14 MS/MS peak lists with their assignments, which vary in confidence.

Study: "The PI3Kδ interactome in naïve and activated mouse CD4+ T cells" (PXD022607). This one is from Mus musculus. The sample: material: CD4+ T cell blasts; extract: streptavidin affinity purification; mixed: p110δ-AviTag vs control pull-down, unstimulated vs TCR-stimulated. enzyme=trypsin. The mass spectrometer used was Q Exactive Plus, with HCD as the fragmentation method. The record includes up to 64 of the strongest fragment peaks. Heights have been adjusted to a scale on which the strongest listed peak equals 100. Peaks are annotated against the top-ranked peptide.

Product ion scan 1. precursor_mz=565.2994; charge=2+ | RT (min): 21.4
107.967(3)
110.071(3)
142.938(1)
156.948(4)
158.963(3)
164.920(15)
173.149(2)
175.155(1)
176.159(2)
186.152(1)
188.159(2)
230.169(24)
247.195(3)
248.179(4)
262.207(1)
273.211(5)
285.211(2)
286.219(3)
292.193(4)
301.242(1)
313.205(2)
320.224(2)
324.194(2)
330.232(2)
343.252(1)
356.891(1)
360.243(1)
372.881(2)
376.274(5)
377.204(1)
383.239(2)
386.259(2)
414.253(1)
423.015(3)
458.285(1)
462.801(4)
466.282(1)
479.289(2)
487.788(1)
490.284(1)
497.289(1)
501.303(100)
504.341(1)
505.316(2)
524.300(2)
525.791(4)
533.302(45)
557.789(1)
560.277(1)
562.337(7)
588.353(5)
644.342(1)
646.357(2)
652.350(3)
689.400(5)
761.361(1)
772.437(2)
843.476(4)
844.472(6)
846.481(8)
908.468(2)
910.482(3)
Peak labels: nothing assigned
ID: none found

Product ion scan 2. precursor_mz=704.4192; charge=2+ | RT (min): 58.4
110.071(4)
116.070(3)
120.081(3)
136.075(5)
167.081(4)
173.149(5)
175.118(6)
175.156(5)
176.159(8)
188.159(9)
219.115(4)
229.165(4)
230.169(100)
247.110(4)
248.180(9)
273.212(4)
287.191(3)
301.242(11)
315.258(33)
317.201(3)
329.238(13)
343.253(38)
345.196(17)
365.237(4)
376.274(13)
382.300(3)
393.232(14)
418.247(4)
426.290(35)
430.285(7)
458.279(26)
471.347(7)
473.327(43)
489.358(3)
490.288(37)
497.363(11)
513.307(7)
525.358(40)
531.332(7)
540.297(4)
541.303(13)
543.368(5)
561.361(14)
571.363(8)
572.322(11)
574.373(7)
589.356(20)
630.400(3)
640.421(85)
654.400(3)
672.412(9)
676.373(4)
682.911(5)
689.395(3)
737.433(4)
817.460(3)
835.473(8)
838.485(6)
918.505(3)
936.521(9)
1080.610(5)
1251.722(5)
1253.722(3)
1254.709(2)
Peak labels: nothing assigned
ID: no reliable match

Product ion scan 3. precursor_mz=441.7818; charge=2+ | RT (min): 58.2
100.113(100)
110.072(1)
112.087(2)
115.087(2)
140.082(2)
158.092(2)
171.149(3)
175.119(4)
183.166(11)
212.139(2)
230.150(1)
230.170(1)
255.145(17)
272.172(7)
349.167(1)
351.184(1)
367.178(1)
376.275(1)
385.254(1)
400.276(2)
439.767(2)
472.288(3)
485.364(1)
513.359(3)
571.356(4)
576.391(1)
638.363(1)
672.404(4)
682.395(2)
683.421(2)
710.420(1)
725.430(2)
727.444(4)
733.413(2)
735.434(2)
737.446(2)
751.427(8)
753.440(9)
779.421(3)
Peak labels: nothing assigned
ID: no confident match

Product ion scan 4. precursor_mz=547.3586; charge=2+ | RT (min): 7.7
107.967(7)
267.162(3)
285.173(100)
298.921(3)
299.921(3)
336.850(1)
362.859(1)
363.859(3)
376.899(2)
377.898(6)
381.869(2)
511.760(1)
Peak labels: nothing assigned
ID: no confident match

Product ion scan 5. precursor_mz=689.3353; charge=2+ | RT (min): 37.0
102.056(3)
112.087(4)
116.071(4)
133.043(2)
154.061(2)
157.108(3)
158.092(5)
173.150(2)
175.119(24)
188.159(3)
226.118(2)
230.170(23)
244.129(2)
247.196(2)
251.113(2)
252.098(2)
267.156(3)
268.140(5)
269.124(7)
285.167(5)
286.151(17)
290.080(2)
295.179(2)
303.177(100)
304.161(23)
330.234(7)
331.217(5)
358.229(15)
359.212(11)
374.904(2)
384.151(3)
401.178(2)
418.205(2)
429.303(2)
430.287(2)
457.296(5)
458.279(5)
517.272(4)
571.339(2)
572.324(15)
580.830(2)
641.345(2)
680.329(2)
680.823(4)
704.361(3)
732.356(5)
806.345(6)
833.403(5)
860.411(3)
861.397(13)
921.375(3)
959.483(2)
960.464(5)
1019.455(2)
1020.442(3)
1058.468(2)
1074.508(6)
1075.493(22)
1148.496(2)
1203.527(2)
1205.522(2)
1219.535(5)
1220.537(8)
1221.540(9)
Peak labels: 102.056 = Imm-E, 112.087 = Imm-R-NH3, 157.108 = y(1)-H2O, 158.092 = y(1)-NH3, 175.119 = y(1), 230.170 = cleaved tag, 286.151 = y(2)-H2O, 304.161 = y(2), 331.217 = a(1), 359.212 = b(1), 517.272 = b(3), 680.329 = precursor-H2O++, 680.823 = precursor-NH3++, 732.356 = y(6), 861.397 = y(7), 1019.455 = y(9), 1074.508 = b(8)
ID: (tmt)-EGTEEGLEER 55%

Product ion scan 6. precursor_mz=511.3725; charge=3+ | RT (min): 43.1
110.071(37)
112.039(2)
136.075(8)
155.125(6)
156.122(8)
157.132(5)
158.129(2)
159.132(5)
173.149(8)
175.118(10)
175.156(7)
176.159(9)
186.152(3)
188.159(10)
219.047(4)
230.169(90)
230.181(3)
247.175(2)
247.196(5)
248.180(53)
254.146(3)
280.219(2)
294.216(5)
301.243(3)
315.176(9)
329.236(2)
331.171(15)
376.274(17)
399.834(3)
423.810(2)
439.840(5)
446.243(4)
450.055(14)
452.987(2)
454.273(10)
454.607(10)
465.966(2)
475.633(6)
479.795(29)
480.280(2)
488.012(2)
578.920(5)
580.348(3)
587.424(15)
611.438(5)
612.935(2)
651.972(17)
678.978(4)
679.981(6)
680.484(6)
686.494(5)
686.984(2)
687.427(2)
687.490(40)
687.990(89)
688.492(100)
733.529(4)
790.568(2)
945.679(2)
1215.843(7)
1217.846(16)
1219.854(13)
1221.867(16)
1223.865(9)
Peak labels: nothing assigned
ID: none found

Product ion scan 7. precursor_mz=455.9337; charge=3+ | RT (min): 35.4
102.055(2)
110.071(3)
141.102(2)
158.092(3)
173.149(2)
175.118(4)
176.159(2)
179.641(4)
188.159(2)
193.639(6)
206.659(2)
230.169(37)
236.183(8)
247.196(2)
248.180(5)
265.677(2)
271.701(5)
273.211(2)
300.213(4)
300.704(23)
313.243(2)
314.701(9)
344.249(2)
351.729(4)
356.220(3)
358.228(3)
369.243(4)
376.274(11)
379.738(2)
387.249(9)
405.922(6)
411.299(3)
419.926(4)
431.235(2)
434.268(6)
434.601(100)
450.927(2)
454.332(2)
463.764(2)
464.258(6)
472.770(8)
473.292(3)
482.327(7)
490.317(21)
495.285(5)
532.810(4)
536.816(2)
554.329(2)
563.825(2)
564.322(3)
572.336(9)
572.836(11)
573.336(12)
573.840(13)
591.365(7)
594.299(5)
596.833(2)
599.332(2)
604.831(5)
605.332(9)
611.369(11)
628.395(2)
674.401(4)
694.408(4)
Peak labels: 102.055 = Imm-E, 193.639 = b(1)++, 230.169 = cleaved tag, 314.701 = b(3)++, 376.274 = y(1), 434.601 = precursor-CH4SO+++, 473.292 = y(2)-NH3, 482.327 = b(2)-NH3, 490.317 = y(2), 591.365 = y(3), 611.369 = b(3)-NH3, 628.395 = b(3), 674.401 = y(4)-CH4SO
ID: (tmt)-RLEM(ox)TNK(tmt) 70%

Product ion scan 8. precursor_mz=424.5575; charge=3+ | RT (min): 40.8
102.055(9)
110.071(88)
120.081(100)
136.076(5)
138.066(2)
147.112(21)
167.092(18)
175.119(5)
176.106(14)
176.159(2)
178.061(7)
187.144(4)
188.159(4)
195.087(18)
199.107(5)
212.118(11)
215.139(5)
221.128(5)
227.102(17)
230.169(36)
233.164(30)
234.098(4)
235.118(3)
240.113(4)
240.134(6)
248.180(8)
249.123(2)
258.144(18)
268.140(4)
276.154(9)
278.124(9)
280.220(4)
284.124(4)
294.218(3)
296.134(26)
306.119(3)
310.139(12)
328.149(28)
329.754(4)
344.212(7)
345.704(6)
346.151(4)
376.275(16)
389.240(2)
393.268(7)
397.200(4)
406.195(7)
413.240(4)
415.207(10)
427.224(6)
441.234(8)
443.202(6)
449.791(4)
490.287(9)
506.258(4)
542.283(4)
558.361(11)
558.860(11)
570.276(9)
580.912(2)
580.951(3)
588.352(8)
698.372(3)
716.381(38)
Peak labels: nothing assigned
ID: none found

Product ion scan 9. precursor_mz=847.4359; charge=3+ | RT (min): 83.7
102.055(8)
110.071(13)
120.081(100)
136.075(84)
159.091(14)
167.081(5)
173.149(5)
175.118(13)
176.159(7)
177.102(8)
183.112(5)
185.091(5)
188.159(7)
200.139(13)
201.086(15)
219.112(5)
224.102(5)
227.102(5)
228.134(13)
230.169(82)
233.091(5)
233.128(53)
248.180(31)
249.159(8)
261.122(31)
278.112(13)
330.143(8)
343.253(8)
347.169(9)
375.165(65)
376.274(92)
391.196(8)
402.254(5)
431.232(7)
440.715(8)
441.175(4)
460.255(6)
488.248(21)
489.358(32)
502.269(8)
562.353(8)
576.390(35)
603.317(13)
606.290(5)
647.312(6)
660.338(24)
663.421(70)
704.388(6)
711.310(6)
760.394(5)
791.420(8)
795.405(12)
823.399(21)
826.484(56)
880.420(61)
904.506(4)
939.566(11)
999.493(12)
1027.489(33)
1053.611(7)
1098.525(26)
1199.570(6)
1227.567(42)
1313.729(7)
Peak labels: nothing assigned
ID: no reliable match

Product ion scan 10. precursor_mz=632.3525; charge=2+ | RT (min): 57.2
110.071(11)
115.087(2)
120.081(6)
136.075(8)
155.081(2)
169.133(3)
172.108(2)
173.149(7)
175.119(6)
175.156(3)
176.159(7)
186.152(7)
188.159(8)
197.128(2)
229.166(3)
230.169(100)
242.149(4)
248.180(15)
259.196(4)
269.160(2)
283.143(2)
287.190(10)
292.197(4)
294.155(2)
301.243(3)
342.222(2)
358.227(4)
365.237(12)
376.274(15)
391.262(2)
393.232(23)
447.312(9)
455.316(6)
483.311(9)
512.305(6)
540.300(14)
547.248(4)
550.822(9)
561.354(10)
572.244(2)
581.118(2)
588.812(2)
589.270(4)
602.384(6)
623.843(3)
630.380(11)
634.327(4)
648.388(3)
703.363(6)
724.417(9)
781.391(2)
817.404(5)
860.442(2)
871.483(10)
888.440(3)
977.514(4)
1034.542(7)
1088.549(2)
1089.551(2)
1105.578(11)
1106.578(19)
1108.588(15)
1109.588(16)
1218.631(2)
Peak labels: nothing assigned
ID: no reliable match

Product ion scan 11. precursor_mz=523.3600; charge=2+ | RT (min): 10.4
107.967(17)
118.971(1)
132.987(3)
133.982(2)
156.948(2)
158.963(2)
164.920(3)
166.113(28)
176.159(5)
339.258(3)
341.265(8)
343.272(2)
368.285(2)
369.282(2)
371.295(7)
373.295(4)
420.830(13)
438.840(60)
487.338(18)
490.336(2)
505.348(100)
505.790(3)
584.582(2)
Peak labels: nothing assigned
ID: no confident match

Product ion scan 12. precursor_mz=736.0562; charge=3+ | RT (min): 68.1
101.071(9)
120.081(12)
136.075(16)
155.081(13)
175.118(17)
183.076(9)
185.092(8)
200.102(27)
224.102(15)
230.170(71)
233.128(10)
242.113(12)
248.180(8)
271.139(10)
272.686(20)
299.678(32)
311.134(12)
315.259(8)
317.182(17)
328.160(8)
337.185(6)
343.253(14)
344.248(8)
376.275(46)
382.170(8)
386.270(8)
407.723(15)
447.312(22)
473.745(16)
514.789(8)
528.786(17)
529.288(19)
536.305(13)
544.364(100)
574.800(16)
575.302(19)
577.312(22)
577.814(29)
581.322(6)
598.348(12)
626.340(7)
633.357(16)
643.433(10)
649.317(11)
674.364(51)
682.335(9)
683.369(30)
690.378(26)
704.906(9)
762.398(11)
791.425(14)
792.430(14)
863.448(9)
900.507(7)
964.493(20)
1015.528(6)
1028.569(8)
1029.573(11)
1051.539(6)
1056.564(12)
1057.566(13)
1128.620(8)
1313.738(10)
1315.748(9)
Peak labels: nothing assigned
ID: no confident match

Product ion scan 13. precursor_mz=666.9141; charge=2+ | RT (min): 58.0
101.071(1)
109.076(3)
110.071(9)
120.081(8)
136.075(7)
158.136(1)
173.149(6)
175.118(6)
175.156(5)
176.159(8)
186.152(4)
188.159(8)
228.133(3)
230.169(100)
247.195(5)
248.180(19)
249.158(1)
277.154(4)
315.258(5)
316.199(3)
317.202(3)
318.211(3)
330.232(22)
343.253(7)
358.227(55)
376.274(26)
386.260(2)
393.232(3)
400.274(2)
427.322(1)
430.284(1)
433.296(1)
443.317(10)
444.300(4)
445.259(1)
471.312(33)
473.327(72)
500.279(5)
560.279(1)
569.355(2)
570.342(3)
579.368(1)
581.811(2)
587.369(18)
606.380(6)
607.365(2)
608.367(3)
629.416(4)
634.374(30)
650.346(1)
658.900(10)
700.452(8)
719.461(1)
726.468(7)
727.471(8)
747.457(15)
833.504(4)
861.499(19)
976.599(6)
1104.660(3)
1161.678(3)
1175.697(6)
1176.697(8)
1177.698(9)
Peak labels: 136.075 = Imm-Y, 230.169 = cleaved tag, 315.258 = a(1), 343.253 = b(1), 376.274 = y(1), 444.300 = b(2), 579.368 = a(3), 607.365 = b(3), 629.416 = y(4), 726.468 = y(5)
ID: (tmt)-ITYPPGVK(tmt) 65%

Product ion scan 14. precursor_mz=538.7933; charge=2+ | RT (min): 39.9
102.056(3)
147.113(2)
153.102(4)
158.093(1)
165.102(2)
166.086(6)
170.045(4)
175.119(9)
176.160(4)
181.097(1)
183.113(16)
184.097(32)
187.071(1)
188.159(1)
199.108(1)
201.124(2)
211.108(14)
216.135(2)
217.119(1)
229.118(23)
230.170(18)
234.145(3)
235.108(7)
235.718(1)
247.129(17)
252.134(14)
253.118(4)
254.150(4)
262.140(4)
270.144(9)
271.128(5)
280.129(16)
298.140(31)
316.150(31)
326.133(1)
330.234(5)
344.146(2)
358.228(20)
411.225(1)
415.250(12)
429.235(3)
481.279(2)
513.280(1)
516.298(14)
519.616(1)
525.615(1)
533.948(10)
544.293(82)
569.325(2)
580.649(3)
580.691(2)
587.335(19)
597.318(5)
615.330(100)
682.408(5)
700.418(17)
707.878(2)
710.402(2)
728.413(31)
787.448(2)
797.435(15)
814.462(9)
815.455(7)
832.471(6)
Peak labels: nothing assigned
ID: no confident match